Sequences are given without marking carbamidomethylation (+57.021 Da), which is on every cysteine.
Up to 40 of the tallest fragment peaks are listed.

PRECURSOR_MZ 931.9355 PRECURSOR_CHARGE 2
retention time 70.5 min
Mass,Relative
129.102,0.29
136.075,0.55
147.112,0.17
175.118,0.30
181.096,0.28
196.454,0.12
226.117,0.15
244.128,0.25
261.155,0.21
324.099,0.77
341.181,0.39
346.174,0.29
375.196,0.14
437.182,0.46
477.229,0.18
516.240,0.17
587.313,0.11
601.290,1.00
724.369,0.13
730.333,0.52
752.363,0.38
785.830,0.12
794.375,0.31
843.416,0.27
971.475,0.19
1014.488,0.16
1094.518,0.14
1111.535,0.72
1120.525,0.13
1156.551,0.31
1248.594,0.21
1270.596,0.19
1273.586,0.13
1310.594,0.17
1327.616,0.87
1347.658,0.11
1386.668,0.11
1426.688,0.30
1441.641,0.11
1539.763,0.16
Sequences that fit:
* YCLVGNGQQIEPEAER (confidence 99%)
Molecular formula: C78H123N23O28S
Explained intensity: 54%
Bonds covered: 11 of 15
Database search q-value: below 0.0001
Organism: Sparus aurata
Order not fixed by the main ion series: Y1-C2, G7-Q8, P12-E13, A14-E15
What each peak is:
* 136.075 = immonium Y
* 175.118 = y1
* 324.099 = b2
* 375.196 = y3
* 437.182 = b3
* 601.290 = y5
* 730.333 = y6
* 843.416 = y7
* 971.475 = y8
* 1156.551 = y10
* 1270.596 = y11
* 1310.594 = y12-NH3
* 1327.616 = y12
* 1426.688 = y13
* 1539.763 = y14

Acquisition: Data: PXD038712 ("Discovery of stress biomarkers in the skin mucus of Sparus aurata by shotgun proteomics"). Sampled organism(s): Sparus aurata. The sample: material: skin mucus; treatment: hypoxia. The digesting enzyme was trypsin. Spectra from Q Exactive.